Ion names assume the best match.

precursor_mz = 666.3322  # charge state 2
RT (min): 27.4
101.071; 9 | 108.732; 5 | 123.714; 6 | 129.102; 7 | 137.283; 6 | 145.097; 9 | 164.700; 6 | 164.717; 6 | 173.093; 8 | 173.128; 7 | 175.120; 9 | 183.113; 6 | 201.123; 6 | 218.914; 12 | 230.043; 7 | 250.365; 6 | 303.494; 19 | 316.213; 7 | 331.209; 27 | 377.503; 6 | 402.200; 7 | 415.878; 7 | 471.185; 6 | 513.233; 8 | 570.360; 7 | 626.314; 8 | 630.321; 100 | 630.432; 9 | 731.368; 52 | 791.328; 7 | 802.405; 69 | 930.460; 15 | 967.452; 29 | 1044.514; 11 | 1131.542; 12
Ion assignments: 175.120 [y1 +R] | 331.209 [y3 +GV] | 630.321 [y6 +PSD] | 731.368 [y7 +T] | 802.405 [y8 +A] | 930.460 [y9 +Q] | 1044.514 [y10 +N] | 1131.542 [y11 +S] | 201.123 [b2 +LS] | 402.200 [b4 +SN] | 183.113 [b2-H2O] | 513.233 [b5-NH3] | 173.128 [a2] | 145.097 [int. AT-CO] | 173.093 [int. AT] | 101.071 [immonium Q]
Peptide matches:
- LSSNQATPSDGVR	99%
Modified residues: none; Elemental formula: C53H90N18O22; Error: +1.6 ppm; Backbone bonds with an ion: 8 of 12; Precursor neutral mass: 1330.650 Da

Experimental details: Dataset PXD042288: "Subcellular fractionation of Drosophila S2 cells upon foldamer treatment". The sample was obtained from Drosophila melanogaster. The sample: material: cultured cells; medium: Schneider's Drosophila medium; time: 48 h. Protein digestion was performed with trypsin. How were the spectra acquired? On Q Exactive HF, using HCD.